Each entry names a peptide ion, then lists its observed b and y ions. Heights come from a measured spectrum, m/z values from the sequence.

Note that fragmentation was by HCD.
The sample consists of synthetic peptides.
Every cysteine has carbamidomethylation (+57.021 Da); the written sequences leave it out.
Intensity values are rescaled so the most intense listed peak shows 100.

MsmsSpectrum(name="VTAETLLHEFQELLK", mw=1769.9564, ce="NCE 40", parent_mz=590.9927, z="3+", peaks={147.113: (100.00, "y1"), 187.144: (24.16, "y3^2+"), 201.123: (78.81, "b2"), 260.197: (54.00, "y2"), 373.281: (25.95, "y3"), 522.280: (53.76, "y8^2+"), 578.822: (12.79, "y9^2+"), 630.382: (15.92, "y5"), 685.888: (27.88, "y11^2+"), 750.409: (13.06, "y12^2+"), 777.451: (51.86, "y6"), 785.927: (17.44, "y13^2+"), 836.451: (17.80, "y14^2+"), 906.493: (45.48, "y7"), 1043.552: (68.21, "y8"), 1156.636: (23.06, "y9")})

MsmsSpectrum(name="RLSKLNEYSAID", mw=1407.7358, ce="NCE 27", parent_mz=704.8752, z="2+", peaks={134.045: (4.43, "y1"), 247.129: (28.49, "y2"), 318.166: (3.51, "y3"), 357.224: (8.14, "b3"), 405.198: (4.44, "y4"), 421.248: (3.41, "b7^2+"), 485.319: (6.85, "b4"), 502.780: (15.83, "b8^2+"), 546.296: (18.90, "b9^2+"), 581.814: (100.00, "b10^2+"), 598.404: (7.75, "b5"), 638.356: (76.51, "b11^2+"), 712.446: (10.58, "b6"), 841.489: (20.81, "b7"), 1004.552: (19.46, "b8"), 1091.584: (9.26, "b9"), 1162.621: (21.96, "b10")})

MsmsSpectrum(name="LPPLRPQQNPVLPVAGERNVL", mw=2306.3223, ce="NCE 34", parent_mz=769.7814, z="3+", peaks={132.102: (4.01, "y1"), 211.144: (23.73, "b2"), 308.197: (3.11, "b3"), 465.780: (1.46, "b8^2+"), 477.772: (8.03, "y9^2+"), 501.314: (5.61, "y4"), 522.801: (18.54, "b9^2+"), 571.327: (10.88, "b10^2+"), 577.382: (4.02, "b5"), 620.862: (5.47, "b11^2+"), 630.357: (1.84, "y5"), 687.378: (10.53, "y6"), 689.396: (1.19, "y13^2+"), 758.416: (24.37, "y7"), 802.493: (1.47, "b7"), 817.455: (4.91, "y15^2+"), 857.484: (11.35, "y8"), 930.552: (2.46, "b8"), 954.537: (100.00, "y9"), 1000.574: (1.84, "y18^2+"), 1044.595: (16.53, "b9"), 1049.100: (41.21, "y19^2+"), 1067.621: (24.00, "y10"), 1097.626: (3.75, "y20^2+"), 1166.689: (2.18, "y11"), 1240.716: (4.64, "b11"), 1263.742: (5.61, "y12"), 1353.800: (5.32, "b12"), 1377.785: (1.22, "y13"), 1730.955: (1.03, "y16")})

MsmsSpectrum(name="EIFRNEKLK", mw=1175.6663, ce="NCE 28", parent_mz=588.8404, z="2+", peaks={147.113: (67.14, "y1"), 260.197: (59.86, "y2"), 388.292: (17.27, "y3"), 459.246: (11.23, "b7^2+"), 515.788: (77.25, "b8^2+"), 524.319: (9.61, "y8^2+"), 660.346: (9.38, "b5"), 789.389: (39.06, "b6"), 917.484: (100.00, "b7"), 934.547: (17.20, "y7"), 1030.568: (89.01, "b8")})

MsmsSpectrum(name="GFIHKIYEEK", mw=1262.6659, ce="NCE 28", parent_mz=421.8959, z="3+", peaks={147.113: (22.84, "y1"), 205.097: (18.10, "b2"), 276.155: (18.46, "y2"), 405.224: (6.77, "y6^2+"), 455.240: (4.21, "b4"), 473.753: (100.00, "y7^2+"), 494.766: (6.32, "b8^2+"), 530.295: (87.89, "y8^2+"), 568.261: (27.51, "y4"), 583.335: (9.89, "b5"), 681.345: (18.40, "y5"), 809.440: (24.34, "y6")})

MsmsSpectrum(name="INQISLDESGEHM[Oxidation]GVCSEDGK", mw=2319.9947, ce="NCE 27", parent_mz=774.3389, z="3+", peaks={147.113: (2.03, "y1"), 204.134: (11.15, "y2"), 228.134: (19.57, "b2"), 319.161: (3.78, "y3"), 356.193: (39.58, "b3"), 448.204: (1.20, "y4"), 469.277: (6.02, "b4"), 556.309: (1.89, "b5"), 568.229: (3.19, "y10^2+"), 661.261: (2.75, "y12^2+"), 695.266: (5.49, "y6"), 704.777: (6.48, "y13^2+"), 769.298: (9.98, "y14^2+"), 826.812: (20.13, "y15^2+"), 851.356: (7.33, "y8"), 883.354: (15.28, "y16^2+"), 926.870: (100.00, "y17^2+"), 983.412: (44.97, "y18^2+"), 998.392: (2.94, "y9"), 1047.441: (18.48, "y19^2+"), 1104.463: (10.23, "y20^2+"), 1408.547: (1.44, "y13")})

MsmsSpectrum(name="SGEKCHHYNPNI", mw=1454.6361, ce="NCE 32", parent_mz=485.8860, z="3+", peaks={132.102: (6.18, "y1"), 145.061: (3.00, "b2"), 274.103: (1.77, "b3"), 343.198: (0.87, "y3"), 418.677: (9.59, "b7^2+"), 500.209: (11.38, "b8^2+"), 557.230: (100.00, "b9^2+"), 562.229: (2.21, "b5"), 605.757: (8.56, "b10^2+"), 662.778: (8.26, "b11^2+"), 699.288: (7.79, "b6"), 836.347: (4.97, "b7"), 999.410: (3.98, "b8"), 1113.453: (2.50, "b9")})

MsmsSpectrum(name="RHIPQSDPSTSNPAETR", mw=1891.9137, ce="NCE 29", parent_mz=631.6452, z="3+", peaks={175.119: (3.81, "y1"), 276.167: (14.20, "y2"), 287.153: (23.21, "y5^2+"), 294.167: (14.71, "b2"), 316.685: (19.13, "b5^2+"), 344.175: (2.06, "y6^2+"), 360.201: (5.79, "b6^2+"), 405.209: (4.99, "y3"), 407.251: (98.19, "b3"), 417.714: (69.82, "b7^2+"), 466.241: (10.44, "b8^2+"), 476.246: (7.59, "y4"), 509.757: (10.64, "b9^2+"), 530.257: (56.93, "y10^2+"), 560.281: (2.81, "b10^2+"), 573.299: (90.23, "y5"), 587.770: (3.75, "y11^2+"), 603.797: (4.17, "b11^2+"), 632.363: (10.10, "b5"), 660.818: (10.60, "b12^2+"), 687.342: (23.61, "y6"), 695.316: (3.71, "y13^2+"), 719.395: (9.22, "b6"), 743.842: (24.57, "y14^2+"), 774.374: (38.04, "y7"), 800.384: (2.37, "y15^2+"), 834.422: (100.00, "b7"), 875.422: (29.37, "y8"), 962.454: (21.41, "y9"), 1018.506: (8.48, "b9"), 1059.506: (61.18, "y10"), 1119.554: (2.20, "b10"), 1174.533: (4.92, "y11"), 1206.586: (1.92, "b11"), 1261.566: (9.84, "y12"), 1320.629: (6.84, "b12")})

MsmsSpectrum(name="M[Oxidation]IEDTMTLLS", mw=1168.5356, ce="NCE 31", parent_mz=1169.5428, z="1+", peaks={261.127: (100.00, "b2"), 390.169: (80.52, "b3"), 505.196: (64.75, "b4"), 606.244: (65.72, "b5"), 737.284: (8.69, "b6"), 838.332: (28.20, "b7"), 951.416: (10.77, "b8")})

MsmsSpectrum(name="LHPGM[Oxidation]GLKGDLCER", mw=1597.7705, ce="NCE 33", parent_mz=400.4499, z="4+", peaks={175.119: (47.02, "y1"), 232.600: (5.12, "y3^2+"), 251.150: (100.00, "b2"), 304.162: (63.04, "y2"), 405.224: (10.09, "b4"), 439.213: (8.72, "y7^2+"), 450.216: (2.23, "y12^3+"), 464.192: (75.93, "y3"), 511.758: (7.39, "b10^2+"), 524.266: (5.51, "y9^2+"), 577.276: (10.41, "y4"), 609.281: (1.52, "b6"), 626.295: (1.36, "y11^2+"), 692.303: (1.87, "y5"), 722.365: (4.41, "b7"), 749.325: (17.88, "y6"), 877.420: (5.45, "y7")})

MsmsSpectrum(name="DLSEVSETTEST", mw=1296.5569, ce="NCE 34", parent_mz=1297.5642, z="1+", peaks={120.066: (1.63, "y1"), 207.098: (4.08, "y2"), 229.118: (59.57, "b2"), 316.150: (95.80, "b3"), 336.140: (5.46, "y3"), 437.188: (4.28, "y4"), 445.193: (100.00, "b4"), 538.235: (4.63, "y5"), 544.261: (51.81, "b5"), 631.293: (16.86, "b6"), 754.310: (3.27, "y7"), 760.336: (10.25, "b7"), 861.384: (9.97, "b8")})